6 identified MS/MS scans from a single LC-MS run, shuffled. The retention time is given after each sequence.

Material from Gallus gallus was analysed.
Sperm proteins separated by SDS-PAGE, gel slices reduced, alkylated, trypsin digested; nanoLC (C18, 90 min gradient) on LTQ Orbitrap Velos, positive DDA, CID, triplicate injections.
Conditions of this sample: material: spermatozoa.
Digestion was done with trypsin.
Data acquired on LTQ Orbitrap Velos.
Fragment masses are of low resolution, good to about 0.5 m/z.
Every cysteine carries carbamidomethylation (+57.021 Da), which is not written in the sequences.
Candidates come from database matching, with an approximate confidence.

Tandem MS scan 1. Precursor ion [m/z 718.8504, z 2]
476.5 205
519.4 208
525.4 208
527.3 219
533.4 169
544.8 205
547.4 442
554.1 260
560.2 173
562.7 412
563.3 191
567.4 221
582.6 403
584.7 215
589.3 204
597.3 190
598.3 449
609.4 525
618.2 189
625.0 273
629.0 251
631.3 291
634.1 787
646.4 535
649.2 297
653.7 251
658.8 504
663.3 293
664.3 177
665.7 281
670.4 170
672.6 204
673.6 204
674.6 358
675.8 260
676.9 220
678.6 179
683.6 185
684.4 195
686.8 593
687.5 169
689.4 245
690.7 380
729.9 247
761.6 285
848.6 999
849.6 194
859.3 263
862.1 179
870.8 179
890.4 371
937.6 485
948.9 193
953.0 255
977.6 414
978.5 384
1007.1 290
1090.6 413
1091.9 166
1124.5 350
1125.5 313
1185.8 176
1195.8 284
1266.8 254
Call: GIAAM[Oxidation]ESDVAELSK - 99%
What each peak is:
476.5 205 y4+
519.4 208 unknown
525.4 208 unknown
527.3 219 unknown
533.4 169 unknown
544.8 205 unknown
547.4 442 y5+
554.1 260 unknown
560.2 173 unknown
562.7 412 unknown
563.3 191 unknown
567.4 221 unknown
582.6 403 unknown
584.7 215 unknown
589.3 204 b6+
597.3 190 unknown
598.3 449 y11++
609.4 525 unknown
618.2 189 unknown
625.0 273 unknown
629.0 251 unknown
631.3 291 unknown
634.1 787 y12++
646.4 535 y6+
649.2 297 unknown
653.7 251 unknown
658.8 504 unknown
663.3 293 unknown
664.3 177 unknown
665.7 281 unknown
670.4 170 unknown
672.6 204 unknown
673.6 204 unknown
674.6 358 unknown
675.8 260 unknown
676.9 220 unknown
678.6 179 unknown
683.6 185 unknown
684.4 195 unknown
686.8 593 unknown
687.5 169 unknown
689.4 245 unknown
690.7 380 y13++
729.9 247 unknown
761.6 285 y7+
848.6 999 y8+
849.6 194 y8+ isotope
859.3 263 unknown
862.1 179 unknown
870.8 179 unknown
890.4 371 b9+
937.6 485 unknown
948.9 193 unknown
953.0 255 unknown
977.6 414 y9+
978.5 384 unknown
1007.1 290 unknown
1090.6 413 b11+
1091.9 166 unknown
1124.5 350 y10+
1125.5 313 y10+ isotope
1185.8 176 unknown
1195.8 284 unknown
1266.8 254 y12+
tR = 44.4 min

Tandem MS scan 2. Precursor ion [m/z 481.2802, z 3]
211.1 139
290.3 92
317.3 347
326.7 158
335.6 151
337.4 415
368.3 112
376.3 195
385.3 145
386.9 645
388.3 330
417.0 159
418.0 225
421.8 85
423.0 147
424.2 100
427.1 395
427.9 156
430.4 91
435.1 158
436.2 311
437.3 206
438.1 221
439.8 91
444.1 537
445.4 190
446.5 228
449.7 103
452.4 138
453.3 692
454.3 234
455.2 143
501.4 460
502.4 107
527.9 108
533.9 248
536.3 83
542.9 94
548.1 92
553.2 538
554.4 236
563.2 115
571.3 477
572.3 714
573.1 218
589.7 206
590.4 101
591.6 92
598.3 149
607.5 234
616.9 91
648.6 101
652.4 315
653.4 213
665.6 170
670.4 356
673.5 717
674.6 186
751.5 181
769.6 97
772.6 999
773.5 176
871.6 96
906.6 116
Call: EVENVVVTALAGLK - 99%
What each peak is:
211.1 139 unknown
290.3 92 unknown
317.3 347 y3+
326.7 158 unknown
335.6 151 unknown
337.4 415 y7++
368.3 112 unknown
376.3 195 unknown
385.3 145 b7++
386.9 645 y8++
388.3 330 y4+
417.0 159 unknown
418.0 225 unknown
421.8 85 unknown
423.0 147 unknown
424.2 100 unknown
427.1 395 unknown
427.9 156 unknown
430.4 91 unknown
435.1 158 unknown
436.2 311 y9++ or b8++
437.3 206 unknown
438.1 221 unknown
439.8 91 unknown
444.1 537 unknown
445.4 190 unknown
446.5 228 unknown
449.7 103 unknown
452.4 138 unknown
453.3 692 unknown
454.3 234 unknown
455.2 143 unknown
501.4 460 y5+
502.4 107 y5+ isotope
527.9 108 b10++
533.9 248 unknown
536.3 83 unknown
542.9 94 y11++
548.1 92 unknown
553.2 538 unknown
554.4 236 unknown
563.2 115 unknown
571.3 477 b5+
572.3 714 y6+
573.1 218 y6+ isotope
589.7 206 unknown
590.4 101 unknown
591.6 92 unknown
598.3 149 unknown
607.5 234 y12++
616.9 91 unknown
648.6 101 unknown
652.4 315 b6-H2O+
653.4 213 unknown
665.6 170 unknown
670.4 356 b6+
673.5 717 y7+
674.6 186 y7+ isotope
751.5 181 b7-H2O+
769.6 97 unknown
772.6 999 y8+
773.5 176 y8+ isotope
871.6 96 y9+
906.6 116 unknown
tR = 82.1 min

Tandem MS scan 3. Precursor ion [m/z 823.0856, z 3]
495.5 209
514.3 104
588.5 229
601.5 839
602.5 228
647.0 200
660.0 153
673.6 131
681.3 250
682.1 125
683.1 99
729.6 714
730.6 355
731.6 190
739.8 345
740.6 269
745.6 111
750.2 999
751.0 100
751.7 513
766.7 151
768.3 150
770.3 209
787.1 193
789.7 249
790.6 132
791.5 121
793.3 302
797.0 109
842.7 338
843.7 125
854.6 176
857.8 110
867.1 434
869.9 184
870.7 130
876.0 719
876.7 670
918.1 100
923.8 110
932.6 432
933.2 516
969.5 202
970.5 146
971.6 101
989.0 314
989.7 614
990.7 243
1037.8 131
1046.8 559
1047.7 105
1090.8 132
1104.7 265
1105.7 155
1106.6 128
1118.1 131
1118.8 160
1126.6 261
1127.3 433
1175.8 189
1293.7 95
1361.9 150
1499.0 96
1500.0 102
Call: TNCDLLHDHGEADFLKSILIR - 99%
What each peak is:
495.5 209 y8++
514.3 104 y4+
588.5 229 y10++
601.5 839 y5+
602.5 228 y5+ isotope
647.0 200 b11++
660.0 153 y17+++
673.6 131 unknown
681.3 250 y12++
682.1 125 unknown
683.1 99 unknown
729.6 714 y6+
730.6 355 y6+ isotope
731.6 190 unknown
739.8 345 b13++
740.6 269 unknown
745.6 111 unknown
750.2 999 y13++
751.0 100 unknown
751.7 513 y19+++
766.7 151 unknown
768.3 150 unknown
770.3 209 unknown
787.1 193 unknown
789.7 249 y20+++
790.6 132 unknown
791.5 121 unknown
793.3 302 unknown
797.0 109 unknown
842.7 338 y7+
843.7 125 y7+ isotope
854.6 176 b7+
857.8 110 unknown
867.1 434 unknown
869.9 184 b15++
870.7 130 unknown
876.0 719 y15++
876.7 670 unknown
918.1 100 unknown
923.8 110 unknown
932.6 432 y16++
933.2 516 unknown
969.5 202 b8+
970.5 146 b8+ isotope
971.6 101 unknown
989.0 314 y17++
989.7 614 y8+
990.7 243 y8+ isotope
1037.8 131 unknown
1046.8 559 y18++
1047.7 105 unknown
1090.8 132 b19++
1104.7 265 y9+
1105.7 155 y9+ isotope
1106.6 128 unknown
1118.1 131 unknown
1118.8 160 unknown
1126.6 261 y19++
1127.3 433 unknown
1175.8 189 y10+
1293.7 95 unknown
1361.9 150 y12+
1499.0 96 y13+
1500.0 102 y13+ isotope
tR = 72.7 min

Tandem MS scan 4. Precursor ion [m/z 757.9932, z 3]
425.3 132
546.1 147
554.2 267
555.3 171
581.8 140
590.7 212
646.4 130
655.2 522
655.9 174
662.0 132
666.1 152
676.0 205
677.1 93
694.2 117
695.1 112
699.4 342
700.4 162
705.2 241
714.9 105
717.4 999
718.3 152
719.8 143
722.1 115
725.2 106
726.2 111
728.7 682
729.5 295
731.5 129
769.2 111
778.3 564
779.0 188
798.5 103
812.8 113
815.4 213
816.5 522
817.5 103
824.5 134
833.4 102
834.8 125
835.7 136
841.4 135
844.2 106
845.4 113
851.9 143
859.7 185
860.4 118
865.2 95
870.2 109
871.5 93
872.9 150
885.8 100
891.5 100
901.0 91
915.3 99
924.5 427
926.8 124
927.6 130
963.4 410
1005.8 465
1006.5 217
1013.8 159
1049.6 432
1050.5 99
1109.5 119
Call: SFEAGHDAFM[Oxidation]AEFVYEYSR - 99%
What each peak is:
425.3 132 y3+
546.1 147 unknown
554.2 267 y4+
555.3 171 unknown
581.8 140 unknown
590.7 212 b11++
646.4 130 unknown
655.2 522 b12++
655.9 174 y10++
662.0 132 unknown
666.1 152 unknown
676.0 205 unknown
677.1 93 unknown
694.2 117 unknown
695.1 112 unknown
699.4 342 unknown
700.4 162 unknown
705.2 241 unknown
714.9 105 unknown
717.4 999 y5+
718.3 152 y5+ isotope
719.8 143 unknown
722.1 115 unknown
725.2 106 unknown
726.2 111 unknown
728.7 682 b13++
729.5 295 unknown
731.5 129 unknown
769.2 111 unknown
778.3 564 b14++
779.0 188 unknown
798.5 103 unknown
812.8 113 unknown
815.4 213 b8+
816.5 522 y6+
817.5 103 y6+ isotope
824.5 134 unknown
833.4 102 unknown
834.8 125 unknown
835.7 136 unknown
841.4 135 unknown
844.2 106 unknown
845.4 113 unknown
851.9 143 unknown
859.7 185 unknown
860.4 118 unknown
865.2 95 unknown
870.2 109 unknown
871.5 93 unknown
872.9 150 unknown
885.8 100 unknown
891.5 100 unknown
901.0 91 unknown
915.3 99 unknown
924.5 427 b16++
926.8 124 unknown
927.6 130 unknown
963.4 410 y7+
1005.8 465 b17++
1006.5 217 unknown
1013.8 159 unknown
1049.6 432 b18++
1050.5 99 unknown
1109.5 119 b10+
tR = 66.2 min

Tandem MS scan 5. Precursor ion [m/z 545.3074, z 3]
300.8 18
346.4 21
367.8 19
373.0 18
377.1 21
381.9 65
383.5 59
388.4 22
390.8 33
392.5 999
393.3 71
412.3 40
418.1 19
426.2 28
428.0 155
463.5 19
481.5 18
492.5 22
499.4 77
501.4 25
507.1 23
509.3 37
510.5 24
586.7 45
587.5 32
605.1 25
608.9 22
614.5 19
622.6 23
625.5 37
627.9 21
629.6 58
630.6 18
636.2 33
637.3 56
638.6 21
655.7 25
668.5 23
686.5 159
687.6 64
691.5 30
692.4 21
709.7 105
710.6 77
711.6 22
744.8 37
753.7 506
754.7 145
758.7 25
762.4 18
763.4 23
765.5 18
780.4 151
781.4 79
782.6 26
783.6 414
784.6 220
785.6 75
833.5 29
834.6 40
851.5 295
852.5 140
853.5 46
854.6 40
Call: KSFVCSAAPGGALLKK - 99%
What each peak is:
300.8 18 unknown
346.4 21 unknown
367.8 19 unknown
373.0 18 unknown
377.1 21 unknown
381.9 65 unknown
383.5 59 unknown
388.4 22 y3+
390.8 33 unknown
392.5 999 y8++
393.3 71 unknown
412.3 40 unknown
418.1 19 unknown
426.2 28 unknown
428.0 155 y9++
463.5 19 unknown
481.5 18 unknown
492.5 22 unknown
499.4 77 unknown
501.4 25 y4+
507.1 23 unknown
509.3 37 unknown
510.5 24 unknown
586.7 45 unknown
587.5 32 unknown
605.1 25 unknown
608.9 22 unknown
614.5 19 unknown
622.6 23 unknown
625.5 37 unknown
627.9 21 unknown
629.6 58 y6+
630.6 18 y6+ isotope
636.2 33 unknown
637.3 56 unknown
638.6 21 unknown
655.7 25 unknown
668.5 23 y7-H2O+
686.5 159 y7+
687.6 64 y7+ isotope
691.5 30 unknown
692.4 21 unknown
709.7 105 y14++
710.6 77 unknown
711.6 22 unknown
744.8 37 unknown
753.7 506 y15++
754.7 145 unknown
758.7 25 unknown
762.4 18 unknown
763.4 23 b7-NH3+
765.5 18 unknown
780.4 151 b7+
781.4 79 b7+ isotope
782.6 26 unknown
783.6 414 y8+
784.6 220 y8+ isotope
785.6 75 unknown
833.5 29 b8-H2O+
834.6 40 unknown
851.5 295 b8+
852.5 140 b8+ isotope
853.5 46 unknown
854.6 40 unknown
tR = 33.4 min

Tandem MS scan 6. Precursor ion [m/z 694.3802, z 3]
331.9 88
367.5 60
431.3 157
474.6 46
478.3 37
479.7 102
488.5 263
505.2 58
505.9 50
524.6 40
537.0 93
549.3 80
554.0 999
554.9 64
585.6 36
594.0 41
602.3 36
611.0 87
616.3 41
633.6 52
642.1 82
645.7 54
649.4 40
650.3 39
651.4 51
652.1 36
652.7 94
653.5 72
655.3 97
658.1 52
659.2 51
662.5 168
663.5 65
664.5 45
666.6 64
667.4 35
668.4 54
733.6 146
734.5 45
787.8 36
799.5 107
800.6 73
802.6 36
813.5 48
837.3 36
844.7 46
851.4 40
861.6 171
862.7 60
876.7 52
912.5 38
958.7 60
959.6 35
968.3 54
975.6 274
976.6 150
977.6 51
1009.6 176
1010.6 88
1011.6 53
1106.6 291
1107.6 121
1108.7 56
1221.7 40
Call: RIHAALAQNPPIGSFDVFK - 99%
What each peak is:
331.9 88 b6++
367.5 60 unknown
431.3 157 b8++
474.6 46 unknown
478.3 37 b4+
479.7 102 unknown
488.5 263 b9++
505.2 58 unknown
505.9 50 unknown
524.6 40 unknown
537.0 93 b10++
549.3 80 b5+
554.0 999 y10++
554.9 64 unknown
585.6 36 unknown
594.0 41 unknown
602.3 36 unknown
611.0 87 y11++
616.3 41 unknown
633.6 52 unknown
642.1 82 b12++
645.7 54 unknown
649.4 40 unknown
650.3 39 unknown
651.4 51 unknown
652.1 36 unknown
652.7 94 unknown
653.5 72 unknown
655.3 97 y5+
658.1 52 unknown
659.2 51 unknown
662.5 168 b6+
663.5 65 b6+ isotope
664.5 45 unknown
666.6 64 unknown
667.4 35 unknown
668.4 54 unknown
733.6 146 b7+
734.5 45 b7+ isotope
787.8 36 unknown
799.5 107 y7+
800.6 73 unknown
802.6 36 y15++
813.5 48 unknown
837.3 36 unknown
844.7 46 unknown
851.4 40 unknown
861.6 171 b8+
862.7 60 b8+ isotope
876.7 52 unknown
912.5 38 y8+
958.7 60 unknown
959.6 35 unknown
968.3 54 unknown
975.6 274 b9+
976.6 150 b9+ isotope
977.6 51 unknown
1009.6 176 y9+
1010.6 88 y9+ isotope
1011.6 53 unknown
1106.6 291 y10+
1107.6 121 y10+ isotope
1108.7 56 unknown
1221.7 40 unknown
tR = 58.9 min